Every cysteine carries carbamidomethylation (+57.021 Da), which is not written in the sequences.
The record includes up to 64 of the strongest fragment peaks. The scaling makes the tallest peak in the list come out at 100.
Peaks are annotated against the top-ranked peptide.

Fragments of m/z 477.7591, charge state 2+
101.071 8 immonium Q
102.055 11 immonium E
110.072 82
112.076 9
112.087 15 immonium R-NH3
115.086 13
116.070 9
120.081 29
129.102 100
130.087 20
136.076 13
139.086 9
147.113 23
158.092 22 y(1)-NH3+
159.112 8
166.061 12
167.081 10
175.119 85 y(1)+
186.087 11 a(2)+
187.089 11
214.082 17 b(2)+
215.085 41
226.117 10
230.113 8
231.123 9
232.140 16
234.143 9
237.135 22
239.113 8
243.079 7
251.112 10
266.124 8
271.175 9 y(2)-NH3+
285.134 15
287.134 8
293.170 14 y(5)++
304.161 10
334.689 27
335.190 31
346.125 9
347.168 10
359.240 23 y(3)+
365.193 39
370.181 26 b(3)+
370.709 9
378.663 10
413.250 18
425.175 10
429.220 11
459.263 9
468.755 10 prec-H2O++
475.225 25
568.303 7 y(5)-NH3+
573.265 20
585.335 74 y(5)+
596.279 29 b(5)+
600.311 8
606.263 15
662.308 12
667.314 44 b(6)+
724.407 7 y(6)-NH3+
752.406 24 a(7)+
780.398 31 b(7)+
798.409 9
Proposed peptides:
1) [+27.9949]-GQRPEAIR, 85%
2) none of these, 15%
Formula: C39H67N15O13
Calculated monoisotopic mass: 953.5043 Da
Error: -0.7 ppm
Bond coverage: 5 of 7
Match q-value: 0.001
Protein match: EH domain-containing protein 2 (Ehd2, Q8BH64)
Species: Mus musculus
Order not shown by the fragments: G1-Q2, P4-E5

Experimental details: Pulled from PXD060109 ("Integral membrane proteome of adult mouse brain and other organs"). This one is from Mus musculus. Experimental condition: genotype: wild type; material: heart; extract: integral membrane fraction (carbonate-extracted); time: adult. The peptides come from proteins digested with trypsin.